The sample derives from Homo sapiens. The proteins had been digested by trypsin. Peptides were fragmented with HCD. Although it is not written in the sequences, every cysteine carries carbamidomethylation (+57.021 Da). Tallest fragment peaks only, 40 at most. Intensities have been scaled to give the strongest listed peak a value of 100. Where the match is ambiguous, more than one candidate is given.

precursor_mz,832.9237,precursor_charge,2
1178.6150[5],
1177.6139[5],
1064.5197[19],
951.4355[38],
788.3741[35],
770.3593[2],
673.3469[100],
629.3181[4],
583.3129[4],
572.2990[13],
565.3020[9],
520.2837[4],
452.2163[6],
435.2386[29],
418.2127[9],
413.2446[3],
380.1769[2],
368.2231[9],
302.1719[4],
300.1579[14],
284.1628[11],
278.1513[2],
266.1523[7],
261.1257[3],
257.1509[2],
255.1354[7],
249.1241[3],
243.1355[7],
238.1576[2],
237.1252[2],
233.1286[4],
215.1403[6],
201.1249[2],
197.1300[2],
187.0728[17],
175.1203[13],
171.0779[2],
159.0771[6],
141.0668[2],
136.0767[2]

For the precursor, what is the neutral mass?
Result 1663.833 Da; calc: (m/z − 1.00728) × 2.

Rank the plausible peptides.
* GELSTLLYN[Deamidated]THPYR (very strong, 99%)

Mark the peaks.
immonium Y (136.0767) | a2 (159.0771) | y1 (175.1203) | b2 (187.0728) | int(TL-H2O) (197.1300) | int(LS) (201.1249) | int(TL) (215.1403) | int(PY-CO) (233.1286) | int(EL) (243.1355) | int(PY) (261.1257) | int(LST-H2O) (284.1628) | b3 (300.1579) | int(LST) (302.1719) | y3-NH3 (418.2127) | y3 (435.2386) | y4 (572.2990) | b6-H2O (583.3129) | y5 (673.3469) | y6-H2O (770.3593) | y6 (788.3741) | y7 (951.4355) | y8 (1064.5197) | y9 (1177.6139) | y9 M+1 (1178.6150)

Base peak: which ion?
mz=673.3469; ion=y5; description=the last 5 residues (THPYR), charge 1+

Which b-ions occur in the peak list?
b2 and b3.

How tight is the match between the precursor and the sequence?
Expected m/z 832.9176; deviation +7.4 ppm.

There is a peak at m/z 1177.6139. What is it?
mz=1177.6139; ion=y9; description=the last 9 residues (LLYNTHPYR), charge 1+